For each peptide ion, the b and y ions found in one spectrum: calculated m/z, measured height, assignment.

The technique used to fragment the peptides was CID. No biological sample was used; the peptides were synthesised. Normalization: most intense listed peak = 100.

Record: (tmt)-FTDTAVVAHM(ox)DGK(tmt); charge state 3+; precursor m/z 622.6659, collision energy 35
274.666,1 = y3++ / 376.276,13 = y1+ / 377.239,4 = b1+ / 416.713,47 = y5++ /
433.297,55 = y2+ / 452.231,21 = y6++ / 478.286,3 = b2+ / 501.766,16 = y7++ /
548.324,66 = y3+ / 551.300,8 = y8++ / 586.319,100 = b9++ / 593.313,37 = b3+ /
637.342,7 = y10++ / 659.837,49 = b10++ / 694.361,6 = b4+ / 695.360,51 = y4+ /
717.350,33 = b11++ / 745.380,2 = y12++ / 745.861,10 = b12++ / 765.398,33 = b5+ /
832.418,20 = y5+ / 864.466,50 = b6+ / 903.456,8 = y6+ / 963.535,36 = b7+ /
1034.572,49 = b8+

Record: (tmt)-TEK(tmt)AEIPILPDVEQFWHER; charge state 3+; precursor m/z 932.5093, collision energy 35
304.162,2 = y2+ / 331.218,2 = b1+ / 409.263,3 = b3++ / 441.220,7 = y3+ /
444.781,6 = b4++ / 460.260,4 = b2+ / 509.303,79 = b5++ / 565.845,100 = b6++ /
614.371,34 = b7++ / 623.286,4 = y9++ / 627.300,8 = y4+ / 670.913,67 = b8++ /
671.812,79 = y10++ / 727.455,72 = b9++ / 728.354,56 = y11++ / 774.368,9 = y5+ /
775.982,8 = b10++ / 784.896,4 = y12++ / 817.518,7 = b3+ / 833.495,45 = b11++ /
883.029,18 = b12++ / 888.555,16 = b4+ / 889.965,32 = y14++ / 902.427,35 = y6+ /
947.551,5 = b13++ / 954.486,2 = y15++ / 990.005,3 = y16++ / 1011.580,8 = b14++ /
1017.598,14 = b5+ / 1031.469,12 = y7+ / 1085.114,4 = b15++ / 1130.682,50 = b6+ /
1168.634,8 = y17++ / 1178.154,8 = b16++ / 1227.735,3 = b7+ / 1233.155,2 = y18++ /
1245.565,7 = y9+ / 1246.683,8 = b17++ / 1311.204,16 = b18++ / 1340.819,9 = b8+ /
1342.617,92 = y10+ / 1453.903,13 = b9+ / 1455.702,14 = y11+ / 1568.786,2 = y12+ /
1665.983,29 = b11+ / 1778.922,4 = y14+

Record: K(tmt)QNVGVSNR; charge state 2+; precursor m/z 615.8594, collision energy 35
175.119,6 = y1+ / 238.135,3 = y4++ / 289.162,4 = y2+ / 316.180,3 = y6++ /
373.201,1 = y7++ / 376.194,12 = y3+ / 428.266,5 = b6++ / 471.782,6 = b7++ /
475.262,4 = y4+ / 486.324,19 = b2+ / 528.804,12 = b8++ / 532.284,17 = y5+ /
600.367,100 = b3+ / 631.352,16 = y6+ / 699.435,31 = b4+ / 745.395,16 = y7+ /
756.457,16 = b5+ / 855.525,34 = b6+ / 873.454,6 = y8+ / 942.557,10 = b7+ /
1056.600,31 = b8+

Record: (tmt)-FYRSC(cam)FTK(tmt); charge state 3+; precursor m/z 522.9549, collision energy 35
188.642,3 = y1++ / 239.165,2 = y2++ / 312.700,3 = y3++ / 348.705,27 = b3++ /
376.276,59 = y1+ / 377.239,28 = b1+ / 392.715,12 = y4++ / 436.231,2 = y5++ /
472.237,14 = b5++ / 477.323,100 = y2+ / 540.302,21 = b2+ / 545.771,9 = b6++ /
596.295,34 = b7++ / 624.392,56 = y3+ / 696.403,16 = b3+ / 783.435,6 = b4+ /
784.422,15 = y4+ / 871.455,21 = y5+ / 1090.534,1 = b6+

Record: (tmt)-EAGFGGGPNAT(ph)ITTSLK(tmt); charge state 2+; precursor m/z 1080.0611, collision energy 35
359.213,26 = b1+ / 376.276,51 = y1+ / 430.250,12 = b2+ / 487.271,10 = b3+ /
489.360,19 = y2+ / 572.315,9 = y8++ / 576.392,20 = y3+ / 629.336,2 = y9++ /
634.340,26 = b4+ / 677.440,24 = y4+ / 691.361,25 = b5+ / 706.373,10 = y11++ /
734.884,13 = y12++ / 748.383,20 = b6+ / 763.395,8 = y13++ / 778.487,57 = y5+ /
805.404,37 = b7+ / 836.929,12 = y14++ / 865.440,7 = y15++ / 891.571,89 = y6+ /
900.958,21 = y16++ / 902.457,10 = b8+ / 1016.500,100 = b9+ / 1087.537,18 = b10+ /
1143.622,15 = y8+ / 1257.665,13 = y9+ / 1268.551,4 = b11+ / 1354.718,15 = y10+ /
1381.635,3 = b12+ / 1411.740,8 = y11+ / 1468.761,16 = y12+ / 1482.683,3 = b13+ /
1525.782,13 = y13+ / 1583.730,2 = b14+ / 1670.762,4 = b15+ / 1672.851,3 = y14+ /
1729.872,6 = y15+ / 1783.847,12 = b16+ / 1800.909,8 = y16+

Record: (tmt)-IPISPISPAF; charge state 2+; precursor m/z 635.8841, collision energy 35
237.123,2 = y2+ / 334.176,60 = y3+ / 343.254,15 = b1+ / 421.208,20 = y4+ /
553.391,79 = b3+ / 640.423,12 = b4+ / 718.377,18 = y7+ / 850.560,25 = b6+ /
928.514,16 = y9+ / 937.592,100 = b7+ / 1105.682,2 = b9+